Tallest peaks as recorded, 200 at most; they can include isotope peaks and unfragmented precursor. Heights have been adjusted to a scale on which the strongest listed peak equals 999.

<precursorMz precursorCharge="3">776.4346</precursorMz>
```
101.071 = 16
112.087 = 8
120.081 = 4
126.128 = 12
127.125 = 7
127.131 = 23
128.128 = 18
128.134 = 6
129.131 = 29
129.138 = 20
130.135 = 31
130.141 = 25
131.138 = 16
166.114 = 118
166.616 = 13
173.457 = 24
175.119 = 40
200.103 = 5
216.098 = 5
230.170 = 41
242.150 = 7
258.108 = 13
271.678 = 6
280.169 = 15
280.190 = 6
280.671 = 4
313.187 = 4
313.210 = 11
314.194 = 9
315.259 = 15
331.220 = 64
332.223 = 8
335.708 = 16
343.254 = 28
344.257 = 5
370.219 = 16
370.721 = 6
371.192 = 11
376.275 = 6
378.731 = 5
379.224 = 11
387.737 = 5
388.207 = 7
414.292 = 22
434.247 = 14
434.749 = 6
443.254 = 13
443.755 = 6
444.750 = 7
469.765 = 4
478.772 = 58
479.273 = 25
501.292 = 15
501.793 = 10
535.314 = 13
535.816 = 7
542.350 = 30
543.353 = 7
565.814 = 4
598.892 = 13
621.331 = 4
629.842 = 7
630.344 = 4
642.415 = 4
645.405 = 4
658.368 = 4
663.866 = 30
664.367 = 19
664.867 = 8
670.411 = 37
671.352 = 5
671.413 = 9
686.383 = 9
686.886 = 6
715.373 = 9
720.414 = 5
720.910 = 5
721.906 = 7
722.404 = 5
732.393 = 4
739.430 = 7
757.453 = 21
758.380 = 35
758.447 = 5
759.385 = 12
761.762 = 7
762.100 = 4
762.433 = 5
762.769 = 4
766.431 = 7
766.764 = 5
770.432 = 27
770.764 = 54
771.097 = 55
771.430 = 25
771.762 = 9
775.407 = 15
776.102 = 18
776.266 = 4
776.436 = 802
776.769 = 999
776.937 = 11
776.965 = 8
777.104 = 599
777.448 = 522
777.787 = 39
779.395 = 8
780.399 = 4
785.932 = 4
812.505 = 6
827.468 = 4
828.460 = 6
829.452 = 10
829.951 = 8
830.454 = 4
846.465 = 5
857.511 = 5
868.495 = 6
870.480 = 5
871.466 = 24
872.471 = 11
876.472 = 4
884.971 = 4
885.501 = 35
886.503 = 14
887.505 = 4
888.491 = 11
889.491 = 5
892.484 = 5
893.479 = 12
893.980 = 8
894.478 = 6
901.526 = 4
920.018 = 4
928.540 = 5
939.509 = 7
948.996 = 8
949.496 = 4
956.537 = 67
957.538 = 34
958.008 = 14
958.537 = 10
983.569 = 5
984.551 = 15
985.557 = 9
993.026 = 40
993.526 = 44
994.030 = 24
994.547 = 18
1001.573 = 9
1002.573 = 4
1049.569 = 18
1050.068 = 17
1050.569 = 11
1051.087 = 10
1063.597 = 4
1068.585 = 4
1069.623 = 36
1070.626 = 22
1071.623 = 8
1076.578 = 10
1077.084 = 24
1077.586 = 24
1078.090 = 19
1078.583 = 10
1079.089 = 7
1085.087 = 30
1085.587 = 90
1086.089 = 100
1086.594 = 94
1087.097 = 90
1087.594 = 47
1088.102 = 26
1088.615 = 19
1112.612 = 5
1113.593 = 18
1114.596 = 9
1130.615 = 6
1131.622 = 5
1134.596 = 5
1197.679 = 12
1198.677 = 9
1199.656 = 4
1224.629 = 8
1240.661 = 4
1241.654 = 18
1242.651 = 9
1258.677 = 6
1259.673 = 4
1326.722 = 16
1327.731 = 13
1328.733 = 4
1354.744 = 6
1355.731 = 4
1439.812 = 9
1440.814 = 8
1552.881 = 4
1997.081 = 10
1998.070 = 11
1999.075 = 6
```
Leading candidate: (+229.16)-LAQQSQALQELISELDRR [99%]
PTMs: a TMT 6/10/11-plex tag on the N-terminus
Monoisotopic mass: 2326.2808 Da
Mass error: +0.5 ppm
Protein: E3 ubiquitin-protein ligase TRIM21 (TRIM21, P19474)
Position in protein: 218-235
Measured neutral mass: 2326.282 Da
Residues whose order the peaks leave open: S13-E14, L15-D16
Peak assignments:
175.119 y1 +R
331.220 y2 +R
166.114 y2^2
280.169 y4^2 +LD
388.207 y6^2 +SE
888.491 y7 +I
444.750 y7^2
1001.573 y8 +L
501.292 y8^2
1130.615 y9 +E
565.814 y9^2
1258.677 y10 +Q
629.842 y10^2
686.383 y11^2 +L
721.906 y12^2 +A
785.932 y13^2 +Q
829.452 y14^2 +S
893.479 y15^2 +Q
993.026 y17^2 +AQ
343.254 b1 +(+229.16)-L
414.292 b2 +A
542.350 b3 +Q
670.411 b4 +Q
885.501 b6 +SQ
956.537 b7 +A
1069.623 b8 +L
1197.679 b9 +Q
1326.722 b10 +E
1439.812 b11 +L
1552.881 b12 +I
1997.081 b16
1077.084 b17^2 +R
313.210 y2-H2O
314.194 y2-NH3
671.352 y5-NH3
758.380 y6-NH3
870.480 y7-H2O
871.466 y7-NH3
983.569 y8-H2O
984.551 y8-NH3
1112.612 y9-H2O
1113.593 y9-NH3
1240.661 y10-H2O
1241.654 y10-NH3
621.331 y10-NH3^2
1354.744 y11-NH3
884.971 y15-NH3^2
948.996 y16-NH3^2
739.430 b5-H2O
939.509 b7-NH3
1068.585 b17-NH3^2
315.259 a1
642.415 a4
857.511 a6
928.540 a7
770.432 parent-H2O^3
770.764 parent-NH3^3
776.436 parent^3
200.103 AQ internal
216.098 QS internal
242.150 LQ internal
258.108 QE internal
313.187 QAL internal
371.192 LQE internal
443.254 ELIS internal
101.071 Q immonium
112.087 R-NH3 immonium
230.170 intact tag
126.128 reporter
127.125 reporter
127.131 reporter
128.128 reporter
128.134 reporter
129.131 reporter
129.138 reporter
130.135 reporter
130.141 reporter
131.138 reporter
166.616 y2^2 M+1
280.671 y4^2 M+1
332.223 y2 M+1
344.257 b1 M+1
501.793 y8^2 M+1
543.353 b3 M+1
630.344 y10^2 M+1
671.413 b4 M+1
686.886 y11^2 M+1
722.404 y12^2 M+1
759.385 y6-NH3 M+1
771.097 parent-NH3^3 M+1
771.430 parent-NH3^3 M+2
771.762 parent-NH3^3 M+3
776.769 parent^3 M+1
777.104 parent^3 M+2
829.951 y14^2 M+1
830.454 y14^2 M+2
872.471 y7-NH3 M+1
886.503 b6 M+1
887.505 b6 M+2
889.491 y7 M+1
893.980 y15^2 M+1
894.478 y15^2 M+2
949.496 y16-NH3^2 M+1
957.538 b7 M+1
958.537 b7 M+2
985.557 y8-NH3 M+1
993.526 y17^2 M+1
994.030 y17^2 M+2
1002.573 y8 M+1
1070.626 b8 M+1
1071.623 b8 M+2
1077.586 b17^2 M+1
1078.090 b17^2 M+2
1078.583 b17^2 M+3
1114.596 y9-NH3 M+1
1131.622 y9 M+1
1198.677 b9 M+1
1242.651 y10-NH3 M+1
1259.673 y10 M+1
1327.731 b10 M+1
1328.733 b10 M+2
1440.814 b11 M+1
1998.070 b16 M+1
1999.075 b16 M+2

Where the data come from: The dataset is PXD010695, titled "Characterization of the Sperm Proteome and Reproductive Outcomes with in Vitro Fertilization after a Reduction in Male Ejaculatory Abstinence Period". The biological material was derived from Homo sapiens. Recorded for this sample: material: sperm from semen; clinical group: normal. The protease here was trypsin. Peptides were fragmented with HCD and the spectra were recorded on Orbitrap Fusion.